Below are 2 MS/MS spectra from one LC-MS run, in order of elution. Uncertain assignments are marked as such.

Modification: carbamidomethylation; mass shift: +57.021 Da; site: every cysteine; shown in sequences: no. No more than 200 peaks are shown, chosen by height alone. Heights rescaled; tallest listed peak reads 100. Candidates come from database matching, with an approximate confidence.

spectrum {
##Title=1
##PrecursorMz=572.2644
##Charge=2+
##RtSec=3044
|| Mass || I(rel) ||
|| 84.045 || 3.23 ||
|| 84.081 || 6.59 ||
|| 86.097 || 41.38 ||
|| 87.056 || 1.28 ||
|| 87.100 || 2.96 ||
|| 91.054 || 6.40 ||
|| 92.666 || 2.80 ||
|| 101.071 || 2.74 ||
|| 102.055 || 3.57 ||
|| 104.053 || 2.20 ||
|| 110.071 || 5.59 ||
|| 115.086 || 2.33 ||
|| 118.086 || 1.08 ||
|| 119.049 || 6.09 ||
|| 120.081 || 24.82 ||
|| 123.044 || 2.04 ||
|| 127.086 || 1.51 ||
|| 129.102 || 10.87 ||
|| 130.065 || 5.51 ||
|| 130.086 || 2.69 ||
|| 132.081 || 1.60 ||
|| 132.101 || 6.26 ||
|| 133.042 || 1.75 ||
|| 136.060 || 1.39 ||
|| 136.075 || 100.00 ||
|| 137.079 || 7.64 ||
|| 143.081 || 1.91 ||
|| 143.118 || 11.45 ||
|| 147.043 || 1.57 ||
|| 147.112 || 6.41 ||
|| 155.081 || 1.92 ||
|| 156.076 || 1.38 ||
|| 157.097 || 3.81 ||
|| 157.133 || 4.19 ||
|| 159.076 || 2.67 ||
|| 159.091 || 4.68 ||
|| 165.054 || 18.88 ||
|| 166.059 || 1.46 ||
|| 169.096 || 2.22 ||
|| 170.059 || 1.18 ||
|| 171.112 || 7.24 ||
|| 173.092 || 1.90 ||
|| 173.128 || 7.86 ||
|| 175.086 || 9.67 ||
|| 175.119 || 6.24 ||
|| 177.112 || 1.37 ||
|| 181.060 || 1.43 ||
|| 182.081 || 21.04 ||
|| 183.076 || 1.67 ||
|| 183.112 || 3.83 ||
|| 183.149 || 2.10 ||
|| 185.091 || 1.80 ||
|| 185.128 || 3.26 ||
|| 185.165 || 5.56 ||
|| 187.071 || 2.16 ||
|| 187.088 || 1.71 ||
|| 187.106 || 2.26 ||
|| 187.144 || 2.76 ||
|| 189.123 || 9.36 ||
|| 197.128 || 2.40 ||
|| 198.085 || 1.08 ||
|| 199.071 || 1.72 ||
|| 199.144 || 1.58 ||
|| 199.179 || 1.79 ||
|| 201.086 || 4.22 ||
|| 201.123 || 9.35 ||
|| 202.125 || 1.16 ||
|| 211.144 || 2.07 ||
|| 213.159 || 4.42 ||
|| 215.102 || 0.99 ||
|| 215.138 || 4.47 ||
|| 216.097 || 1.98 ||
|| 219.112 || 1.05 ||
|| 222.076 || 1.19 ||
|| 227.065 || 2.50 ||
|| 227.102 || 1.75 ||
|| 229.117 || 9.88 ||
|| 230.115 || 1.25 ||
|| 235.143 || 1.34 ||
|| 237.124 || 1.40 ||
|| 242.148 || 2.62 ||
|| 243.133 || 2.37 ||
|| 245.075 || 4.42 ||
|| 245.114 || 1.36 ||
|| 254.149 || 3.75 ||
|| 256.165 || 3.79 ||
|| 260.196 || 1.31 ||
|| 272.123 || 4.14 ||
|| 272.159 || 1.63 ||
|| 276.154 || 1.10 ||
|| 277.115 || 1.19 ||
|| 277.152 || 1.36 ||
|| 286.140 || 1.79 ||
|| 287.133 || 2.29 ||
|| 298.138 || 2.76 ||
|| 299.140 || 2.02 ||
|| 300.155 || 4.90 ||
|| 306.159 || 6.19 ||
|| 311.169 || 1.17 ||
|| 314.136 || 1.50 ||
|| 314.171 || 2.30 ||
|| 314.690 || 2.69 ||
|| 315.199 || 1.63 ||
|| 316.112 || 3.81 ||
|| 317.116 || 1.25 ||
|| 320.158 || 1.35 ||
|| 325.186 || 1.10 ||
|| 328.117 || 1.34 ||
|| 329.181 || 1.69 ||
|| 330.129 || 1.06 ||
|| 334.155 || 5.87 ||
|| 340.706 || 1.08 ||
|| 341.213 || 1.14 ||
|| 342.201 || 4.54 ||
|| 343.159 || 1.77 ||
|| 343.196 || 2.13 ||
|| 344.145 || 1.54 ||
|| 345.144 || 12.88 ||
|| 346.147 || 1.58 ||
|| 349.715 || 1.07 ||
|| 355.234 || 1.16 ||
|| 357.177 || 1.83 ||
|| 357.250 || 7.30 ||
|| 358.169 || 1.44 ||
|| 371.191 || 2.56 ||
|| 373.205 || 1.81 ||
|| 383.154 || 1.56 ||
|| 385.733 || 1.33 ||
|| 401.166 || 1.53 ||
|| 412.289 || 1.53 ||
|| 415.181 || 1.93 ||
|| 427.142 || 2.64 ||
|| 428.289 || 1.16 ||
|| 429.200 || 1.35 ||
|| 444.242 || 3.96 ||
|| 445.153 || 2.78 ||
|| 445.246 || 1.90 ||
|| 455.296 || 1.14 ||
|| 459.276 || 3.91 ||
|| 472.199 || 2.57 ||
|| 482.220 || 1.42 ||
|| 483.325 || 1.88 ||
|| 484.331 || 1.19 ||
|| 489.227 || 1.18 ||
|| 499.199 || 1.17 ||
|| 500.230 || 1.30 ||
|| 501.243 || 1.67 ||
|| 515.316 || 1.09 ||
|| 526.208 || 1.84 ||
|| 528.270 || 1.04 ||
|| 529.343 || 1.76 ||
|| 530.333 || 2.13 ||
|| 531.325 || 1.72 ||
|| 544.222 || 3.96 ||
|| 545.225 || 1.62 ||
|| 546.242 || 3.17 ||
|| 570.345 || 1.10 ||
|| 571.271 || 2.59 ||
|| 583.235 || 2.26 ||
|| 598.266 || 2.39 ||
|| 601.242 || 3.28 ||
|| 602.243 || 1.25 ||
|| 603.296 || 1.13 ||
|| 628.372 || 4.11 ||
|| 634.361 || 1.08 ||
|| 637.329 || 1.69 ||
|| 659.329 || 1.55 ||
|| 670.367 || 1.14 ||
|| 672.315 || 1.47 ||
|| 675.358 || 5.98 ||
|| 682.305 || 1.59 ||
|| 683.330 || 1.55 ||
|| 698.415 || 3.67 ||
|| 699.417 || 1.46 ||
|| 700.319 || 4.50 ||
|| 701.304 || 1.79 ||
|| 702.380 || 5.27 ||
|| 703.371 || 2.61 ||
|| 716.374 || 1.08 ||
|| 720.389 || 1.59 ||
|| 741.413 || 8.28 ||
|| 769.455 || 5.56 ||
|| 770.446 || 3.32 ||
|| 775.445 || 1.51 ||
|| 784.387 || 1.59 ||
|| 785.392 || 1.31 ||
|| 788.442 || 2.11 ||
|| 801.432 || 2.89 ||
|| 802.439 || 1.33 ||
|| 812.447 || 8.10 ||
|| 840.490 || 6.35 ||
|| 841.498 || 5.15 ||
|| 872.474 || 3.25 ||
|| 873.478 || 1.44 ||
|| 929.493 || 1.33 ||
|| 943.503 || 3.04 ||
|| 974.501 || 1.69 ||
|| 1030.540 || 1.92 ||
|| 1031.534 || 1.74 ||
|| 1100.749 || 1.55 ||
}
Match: VEAEDVGVYY
P(correct): 80%
Identified fragments:
182.08	y1+
345.14	y2+
229.12	b2+
300.16	b3+
429.20	b4+
544.22	b5+
700.32	b7+
526.21	b5-H2O+
682.31	b7-H2O+
201.12	a2+
272.16	a3+
672.32	a7+
256.17	VGV internal
272.12	DVG internal
316.11	AED internal
320.16	GVY internal
330.13	EAE internal
344.15	EDV internal
371.19	DVGV internal
401.17	EDVG internal
415.18	AEDV internal
445.15	EAED internal
84.05	immonium E-H2O
102.06	immonium E
136.08	immonium Y
137.08	immonium Y isotope
202.13	a2+ isotope
317.12	AED internal isotope
346.15	y2+ isotope
545.23	b5+ isotope

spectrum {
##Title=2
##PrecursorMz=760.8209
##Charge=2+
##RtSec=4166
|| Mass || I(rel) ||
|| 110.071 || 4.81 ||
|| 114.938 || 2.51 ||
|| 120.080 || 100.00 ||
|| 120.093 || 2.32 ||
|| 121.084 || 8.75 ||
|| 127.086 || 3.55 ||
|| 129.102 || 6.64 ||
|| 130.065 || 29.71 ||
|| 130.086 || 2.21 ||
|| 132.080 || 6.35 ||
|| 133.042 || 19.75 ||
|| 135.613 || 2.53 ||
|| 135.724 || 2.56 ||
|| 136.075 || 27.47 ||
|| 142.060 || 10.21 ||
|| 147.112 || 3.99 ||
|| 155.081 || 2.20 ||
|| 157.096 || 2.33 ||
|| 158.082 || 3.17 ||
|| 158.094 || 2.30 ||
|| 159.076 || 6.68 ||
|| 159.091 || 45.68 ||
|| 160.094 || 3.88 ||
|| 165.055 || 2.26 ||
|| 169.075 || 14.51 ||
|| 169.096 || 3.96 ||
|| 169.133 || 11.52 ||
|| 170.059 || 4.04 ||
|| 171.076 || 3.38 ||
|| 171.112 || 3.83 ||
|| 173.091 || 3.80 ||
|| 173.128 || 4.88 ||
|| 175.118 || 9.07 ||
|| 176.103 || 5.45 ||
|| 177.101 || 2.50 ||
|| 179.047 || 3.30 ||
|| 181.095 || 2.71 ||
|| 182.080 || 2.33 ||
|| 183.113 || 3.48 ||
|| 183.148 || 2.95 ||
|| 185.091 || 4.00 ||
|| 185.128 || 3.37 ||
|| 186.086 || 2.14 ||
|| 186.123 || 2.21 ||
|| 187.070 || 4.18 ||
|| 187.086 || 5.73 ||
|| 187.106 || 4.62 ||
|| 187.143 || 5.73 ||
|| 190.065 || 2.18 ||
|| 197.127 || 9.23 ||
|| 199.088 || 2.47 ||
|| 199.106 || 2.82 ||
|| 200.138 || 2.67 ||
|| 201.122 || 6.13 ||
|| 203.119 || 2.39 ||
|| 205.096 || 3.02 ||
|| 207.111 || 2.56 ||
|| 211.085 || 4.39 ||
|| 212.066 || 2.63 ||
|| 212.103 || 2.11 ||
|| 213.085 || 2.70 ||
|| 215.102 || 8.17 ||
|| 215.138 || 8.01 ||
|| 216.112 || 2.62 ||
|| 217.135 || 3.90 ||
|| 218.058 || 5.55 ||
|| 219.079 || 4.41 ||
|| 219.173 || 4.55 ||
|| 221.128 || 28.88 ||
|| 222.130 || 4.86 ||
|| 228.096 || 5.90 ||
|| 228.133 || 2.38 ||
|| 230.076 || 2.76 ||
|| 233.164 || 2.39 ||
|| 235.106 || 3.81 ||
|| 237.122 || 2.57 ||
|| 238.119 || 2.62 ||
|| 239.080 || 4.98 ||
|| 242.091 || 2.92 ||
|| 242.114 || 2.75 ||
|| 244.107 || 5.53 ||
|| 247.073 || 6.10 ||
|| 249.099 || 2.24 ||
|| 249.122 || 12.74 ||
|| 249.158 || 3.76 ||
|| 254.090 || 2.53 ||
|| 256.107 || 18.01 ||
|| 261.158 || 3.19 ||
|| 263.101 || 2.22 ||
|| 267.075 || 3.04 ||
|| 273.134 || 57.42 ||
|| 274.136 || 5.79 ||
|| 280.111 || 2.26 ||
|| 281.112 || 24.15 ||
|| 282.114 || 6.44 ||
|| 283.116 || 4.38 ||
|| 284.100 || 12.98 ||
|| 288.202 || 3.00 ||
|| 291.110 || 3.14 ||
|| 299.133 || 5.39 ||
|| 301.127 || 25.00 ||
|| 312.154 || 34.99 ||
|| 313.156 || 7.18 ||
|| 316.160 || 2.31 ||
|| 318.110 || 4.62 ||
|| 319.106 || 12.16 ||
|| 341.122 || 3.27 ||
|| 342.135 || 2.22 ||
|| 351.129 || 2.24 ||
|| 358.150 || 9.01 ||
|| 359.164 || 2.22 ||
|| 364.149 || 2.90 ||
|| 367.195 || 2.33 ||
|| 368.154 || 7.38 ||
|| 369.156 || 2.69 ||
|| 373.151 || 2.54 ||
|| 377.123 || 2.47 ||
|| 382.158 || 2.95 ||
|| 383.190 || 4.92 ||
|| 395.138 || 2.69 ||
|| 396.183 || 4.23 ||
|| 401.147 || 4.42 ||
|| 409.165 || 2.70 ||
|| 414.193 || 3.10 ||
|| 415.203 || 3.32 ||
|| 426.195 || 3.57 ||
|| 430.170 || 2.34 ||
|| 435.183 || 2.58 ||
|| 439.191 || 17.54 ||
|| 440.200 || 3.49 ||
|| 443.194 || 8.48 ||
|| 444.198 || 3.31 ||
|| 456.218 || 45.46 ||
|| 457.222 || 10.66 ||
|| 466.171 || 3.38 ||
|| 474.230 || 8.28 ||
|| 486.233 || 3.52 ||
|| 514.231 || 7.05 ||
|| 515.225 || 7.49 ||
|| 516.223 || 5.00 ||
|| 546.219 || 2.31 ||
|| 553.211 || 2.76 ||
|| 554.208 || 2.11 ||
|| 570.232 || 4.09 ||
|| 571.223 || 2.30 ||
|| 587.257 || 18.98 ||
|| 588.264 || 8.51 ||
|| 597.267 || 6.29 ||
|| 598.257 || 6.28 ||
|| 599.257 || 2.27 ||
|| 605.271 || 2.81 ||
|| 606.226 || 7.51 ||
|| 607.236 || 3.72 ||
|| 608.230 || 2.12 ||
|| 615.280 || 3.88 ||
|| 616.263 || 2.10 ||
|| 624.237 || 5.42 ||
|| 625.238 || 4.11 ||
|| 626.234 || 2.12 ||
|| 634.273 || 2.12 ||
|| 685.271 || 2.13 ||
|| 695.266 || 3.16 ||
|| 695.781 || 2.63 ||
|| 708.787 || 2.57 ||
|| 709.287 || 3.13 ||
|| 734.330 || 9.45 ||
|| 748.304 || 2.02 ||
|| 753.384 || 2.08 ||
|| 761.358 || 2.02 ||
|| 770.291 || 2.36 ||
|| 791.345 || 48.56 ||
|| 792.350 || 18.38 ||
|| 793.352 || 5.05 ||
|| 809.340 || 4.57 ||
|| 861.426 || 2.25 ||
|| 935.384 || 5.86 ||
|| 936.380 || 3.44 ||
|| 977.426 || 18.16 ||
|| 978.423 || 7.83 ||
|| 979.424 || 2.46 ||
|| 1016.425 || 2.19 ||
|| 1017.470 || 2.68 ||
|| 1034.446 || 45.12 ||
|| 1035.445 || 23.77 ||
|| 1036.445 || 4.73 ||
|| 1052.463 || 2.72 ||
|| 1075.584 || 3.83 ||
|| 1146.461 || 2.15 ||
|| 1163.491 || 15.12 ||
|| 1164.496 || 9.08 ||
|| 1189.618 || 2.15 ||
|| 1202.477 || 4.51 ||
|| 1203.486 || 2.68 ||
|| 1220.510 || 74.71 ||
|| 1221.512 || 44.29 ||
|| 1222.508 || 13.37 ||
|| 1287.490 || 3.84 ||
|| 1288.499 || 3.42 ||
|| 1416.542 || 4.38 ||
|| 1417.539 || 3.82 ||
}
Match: NWGEGWGFMPSD[-18.0106]R
P(correct): 80%
Could also be: NWGEGWGFMPS[-18.0106]DR [10%]
Same sequence; the site is what is uncertain.
Identified fragments (best match):
175.12	y1+
359.16	y3+
456.22	y4+
587.26	y5+
734.33	y6+
791.35	y7+
977.43	y8+
1034.45	y9+
1163.49	y10+
1220.51	y11+
301.13	b2+
358.15	b3+
158.09	y1-NH3+
342.14	y3-NH3+
439.19	y4-NH3+
570.23	y5-NH3+
1146.46	y10-NH3+
284.10	b2-NH3+
341.12	b3-NH3+
770.29	b7-NH3+
273.13	a2+
157.10	PS-CO internal
159.08	GE-CO internal
177.10	GF-CO internal
185.09	PS internal
187.07	GE internal
205.10	GF internal
216.11	WG-CO internal
244.11	WG internal
373.15	WGE internal
430.17	WGEG internal
120.08	immonium F
159.09	immonium W
121.08	immonium F isotope
160.09	immonium W isotope
274.14	a2+ isotope
457.22	y4+ isotope
588.26	y5+ isotope
792.35	y7+ isotope
793.35	y7+ 2nd isotope
978.42	y8+ isotope
979.42	y8+ 2nd isotope
1035.45	y9+ isotope
1036.45	y9+ 2nd isotope
1164.50	y10+ isotope
1221.51	y11+ isotope
1222.51	y11+ 2nd isotope

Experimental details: Derived from Homo sapiens. The sample: material: saliva. Enzyme used for proteolysis: trypsin. Instrument and fragmentation method: Q Exactive, HCD.